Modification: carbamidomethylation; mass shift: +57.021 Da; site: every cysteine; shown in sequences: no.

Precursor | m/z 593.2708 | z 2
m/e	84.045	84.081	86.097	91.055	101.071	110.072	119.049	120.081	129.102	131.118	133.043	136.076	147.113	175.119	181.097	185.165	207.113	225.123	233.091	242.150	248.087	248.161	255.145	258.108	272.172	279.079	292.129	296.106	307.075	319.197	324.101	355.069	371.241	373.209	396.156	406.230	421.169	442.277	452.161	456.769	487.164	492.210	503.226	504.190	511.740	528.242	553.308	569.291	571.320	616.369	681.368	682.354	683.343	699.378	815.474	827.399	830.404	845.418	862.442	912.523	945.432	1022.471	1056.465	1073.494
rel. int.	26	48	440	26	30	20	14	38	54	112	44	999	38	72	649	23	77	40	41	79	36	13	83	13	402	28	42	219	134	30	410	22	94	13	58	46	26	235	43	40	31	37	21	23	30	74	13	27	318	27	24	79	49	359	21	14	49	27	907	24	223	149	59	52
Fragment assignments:
m/z 175.119: y1
m/z 272.172: y2
m/z 371.241: y3
m/z 442.277: y4
m/z 571.320: y5
m/z 699.378: y6
m/z 862.442: y7
m/z 1022.471: y8
m/z 511.740: y8^2+
m/z 324.101: b2
m/z 487.164: b3
m/z 255.145: y2-NH3
m/z 553.308: y5-H2O
m/z 681.368: y6-H2O
m/z 682.354: y6-NH3
m/z 845.418: y7-NH3
m/z 503.226: y8-NH3^2+
m/z 296.106: a2
m/z 258.108: int. QE
m/z 292.129: int. YQ
m/z 421.169: int. YQE
m/z 452.161: int. CYQ
m/z 492.210: int. YQEA
m/z 84.045: imm. E-H2O
m/z 101.071: imm. Q
m/z 133.043: imm. C(cam)
m/z 136.076: imm. Y
Sequence: YCYQEAVPR (very strong)
Theoretical neutral mass: 1184.5284 Da
Mass error: -1.2 ppm
Share of listed intensity explained: 63%
Bonds covered: 8 of 8
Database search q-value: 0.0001

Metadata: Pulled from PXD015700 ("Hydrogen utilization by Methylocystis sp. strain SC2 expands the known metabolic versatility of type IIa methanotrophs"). Biological source: Methylocystis hydrogenophila. Sample conditions: strain: SC2; material: cells. Cleavage enzyme: trypsin. Data acquired on Q Exactive.